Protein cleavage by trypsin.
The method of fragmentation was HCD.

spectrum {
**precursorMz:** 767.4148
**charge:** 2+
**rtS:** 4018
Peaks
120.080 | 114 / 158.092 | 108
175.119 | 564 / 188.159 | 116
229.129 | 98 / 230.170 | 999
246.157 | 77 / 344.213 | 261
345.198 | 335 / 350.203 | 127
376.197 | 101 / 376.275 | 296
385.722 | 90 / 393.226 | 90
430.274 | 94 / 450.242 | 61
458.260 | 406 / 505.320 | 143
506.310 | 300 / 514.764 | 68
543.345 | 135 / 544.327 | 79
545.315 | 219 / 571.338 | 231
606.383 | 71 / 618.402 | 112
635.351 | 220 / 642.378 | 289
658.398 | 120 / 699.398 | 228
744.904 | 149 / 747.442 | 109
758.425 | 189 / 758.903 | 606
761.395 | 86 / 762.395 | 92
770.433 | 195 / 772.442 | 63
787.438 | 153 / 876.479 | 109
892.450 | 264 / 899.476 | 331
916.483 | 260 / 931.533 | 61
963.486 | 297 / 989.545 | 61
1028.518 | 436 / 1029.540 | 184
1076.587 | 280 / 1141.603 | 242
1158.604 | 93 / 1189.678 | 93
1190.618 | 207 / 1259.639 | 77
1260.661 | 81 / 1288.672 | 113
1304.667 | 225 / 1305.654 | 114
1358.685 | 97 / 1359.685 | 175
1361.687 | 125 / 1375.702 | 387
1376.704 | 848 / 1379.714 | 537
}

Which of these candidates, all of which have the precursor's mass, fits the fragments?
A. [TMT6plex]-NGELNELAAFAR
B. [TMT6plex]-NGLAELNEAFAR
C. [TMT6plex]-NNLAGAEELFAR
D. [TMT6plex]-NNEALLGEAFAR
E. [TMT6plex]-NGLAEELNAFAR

(C)

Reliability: confident, 99%
Ion assignments:
ion	m/z
F immonium	120.080
y1-NH3	158.092
y1	175.119
y2-NH3	229.129
intact tag	230.170
y2	246.157
b1	344.213
y3-NH3	376.197
y3	393.226
b2	458.260
y4	506.310
a3	543.345
b3	571.338
y5	635.351
b4	642.378
b5	699.398
precursor-NH3 2+	758.903
b6	770.433
y8	892.450
b7	899.476
y9	963.486
b8	1028.518
y10	1076.587
b9	1141.603
y11	1190.618
b10	1288.672